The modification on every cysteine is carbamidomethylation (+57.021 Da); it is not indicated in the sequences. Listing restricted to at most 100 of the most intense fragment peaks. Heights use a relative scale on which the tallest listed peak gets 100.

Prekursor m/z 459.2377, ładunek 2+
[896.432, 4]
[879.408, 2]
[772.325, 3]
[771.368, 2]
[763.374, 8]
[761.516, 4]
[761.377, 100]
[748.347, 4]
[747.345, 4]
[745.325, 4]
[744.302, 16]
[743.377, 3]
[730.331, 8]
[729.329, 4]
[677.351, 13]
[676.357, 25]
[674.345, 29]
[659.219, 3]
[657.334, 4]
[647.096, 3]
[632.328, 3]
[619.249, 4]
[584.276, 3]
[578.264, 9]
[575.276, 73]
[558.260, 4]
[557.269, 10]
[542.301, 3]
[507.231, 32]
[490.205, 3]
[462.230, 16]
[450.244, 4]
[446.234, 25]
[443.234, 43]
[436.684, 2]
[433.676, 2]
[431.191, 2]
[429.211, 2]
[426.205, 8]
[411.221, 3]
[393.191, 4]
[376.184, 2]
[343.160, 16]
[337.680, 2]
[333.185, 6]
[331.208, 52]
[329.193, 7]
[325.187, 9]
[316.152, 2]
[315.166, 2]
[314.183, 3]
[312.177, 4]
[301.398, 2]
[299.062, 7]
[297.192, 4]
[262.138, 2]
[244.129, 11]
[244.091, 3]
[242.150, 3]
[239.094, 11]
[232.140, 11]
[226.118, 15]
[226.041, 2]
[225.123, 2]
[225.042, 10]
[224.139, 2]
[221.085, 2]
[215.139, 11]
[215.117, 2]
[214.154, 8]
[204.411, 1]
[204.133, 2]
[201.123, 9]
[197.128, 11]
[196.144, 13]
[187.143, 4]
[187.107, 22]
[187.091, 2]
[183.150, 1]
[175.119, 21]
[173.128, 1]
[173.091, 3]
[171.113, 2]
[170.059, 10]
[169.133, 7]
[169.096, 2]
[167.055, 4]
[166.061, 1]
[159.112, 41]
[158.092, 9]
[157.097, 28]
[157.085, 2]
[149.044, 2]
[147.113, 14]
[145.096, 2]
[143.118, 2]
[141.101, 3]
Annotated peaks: 175.119 -> y1+, 232.140 -> y2+, 331.208 -> y3+, 446.234 -> y4+, 575.276 -> y5+, 674.345 -> y6+, 337.680 -> y6++, 761.377 -> y7+, 157.097 -> b2+, 244.129 -> b3+, 158.092 -> y1-NH3+, 314.183 -> y3-NH3+, 429.211 -> y4-NH3+, 557.269 -> y5-H2O+, 226.118 -> b3-H2O+, 325.187 -> b4-H2O+, 159.112 -> int. VS-CO, 169.096 -> int. VS-H2O, 187.107 -> int. VS, 316.152 -> int. SVE
Sequence: GVSVEDVGR - 0.99
Precursor error: -0.6 ppm
From protein: Acriflavin resistance protein (B9G79_12980, A0A1Z3NAF2)
Position in protein: 731-739
Taxon: Bdellovibrio bacteriovorus
Observed mass: 916.461 Da
Stretches of unproven order: G1-V2

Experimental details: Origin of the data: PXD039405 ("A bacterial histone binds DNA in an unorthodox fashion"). Sample details: organism: Bdellovibrio bacteriovorus; material: cells; extract: whole cell extract; method: Q Exactive, HCD, 120 min gradient. Enzyme: trypsin. The experiment used HCD for fragmentation.